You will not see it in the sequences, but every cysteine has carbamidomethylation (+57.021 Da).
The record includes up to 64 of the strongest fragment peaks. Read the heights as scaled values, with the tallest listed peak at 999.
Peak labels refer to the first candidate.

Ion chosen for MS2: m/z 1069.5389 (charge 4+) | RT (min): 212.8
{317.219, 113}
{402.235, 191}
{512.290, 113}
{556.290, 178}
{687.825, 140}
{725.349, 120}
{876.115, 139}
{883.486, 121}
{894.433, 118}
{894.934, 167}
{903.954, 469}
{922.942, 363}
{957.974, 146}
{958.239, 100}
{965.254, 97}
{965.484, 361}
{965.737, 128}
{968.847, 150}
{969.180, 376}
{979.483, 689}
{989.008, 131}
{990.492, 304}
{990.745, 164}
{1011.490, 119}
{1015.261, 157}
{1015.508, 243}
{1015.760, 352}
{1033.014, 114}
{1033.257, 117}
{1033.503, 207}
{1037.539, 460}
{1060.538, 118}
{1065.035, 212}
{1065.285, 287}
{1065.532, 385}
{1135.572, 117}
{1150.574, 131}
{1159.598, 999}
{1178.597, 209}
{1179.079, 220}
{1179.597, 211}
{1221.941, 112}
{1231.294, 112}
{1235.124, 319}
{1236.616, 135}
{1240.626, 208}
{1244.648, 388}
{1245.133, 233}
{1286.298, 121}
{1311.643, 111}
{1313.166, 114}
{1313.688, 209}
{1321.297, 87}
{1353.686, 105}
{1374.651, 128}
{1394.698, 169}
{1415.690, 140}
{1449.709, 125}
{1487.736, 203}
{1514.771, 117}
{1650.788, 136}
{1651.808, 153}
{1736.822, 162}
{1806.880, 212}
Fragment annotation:
317.22  y3
512.29  int. PMIGI
556.29  b5
687.83  b14^2
725.35  y13^2
883.49  y8
894.43  b17^2
894.93  b17^2 isotope
903.95  y16^2
922.94  b18^2
979.48  b19^2
989.01  y18^2
1065.04  p-H2O^4
1065.29  p-NH3^4
1065.53  p-NH3^4 isotope
1135.57  y10
1159.60  y21^2
1178.60  b23^2
1235.12  b24^2
1240.63  y35^3
1244.65  y23^2
1286.30  y36^3
1313.17  y24^2
1374.65  b14
1394.70  y25^2
1449.71  y13
1487.74  b15
1650.79  b16
1806.88  y16
Candidate: AFVTHGGANGVYEAIYHGIPMIGIPLFGEQHDNIAHMVAK, probability 90%
Molecular formula: C195H292N52O53S2
Precursor mass error: +1.7 ppm
Share of listed intensity explained: 53%
Bond coverage: 15 of 39
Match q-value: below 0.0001
Precursor neutral mass: 4274.126 Da
Stretches of unproven order: A1-T4, G6-A14, P20-I22, P25-F27, G28-Q30, H31-D32, N33-M37, V38-K40

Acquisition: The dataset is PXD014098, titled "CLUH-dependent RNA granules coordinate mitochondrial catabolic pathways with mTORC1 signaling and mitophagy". The analysed material came from Mus musculus. Sample conditions: material: primary hepatocytes; genotype: liver-specific Cluh knockout. Enzyme: trypsin. Instrument used: Q Exactive. Fragmentation used: HCD.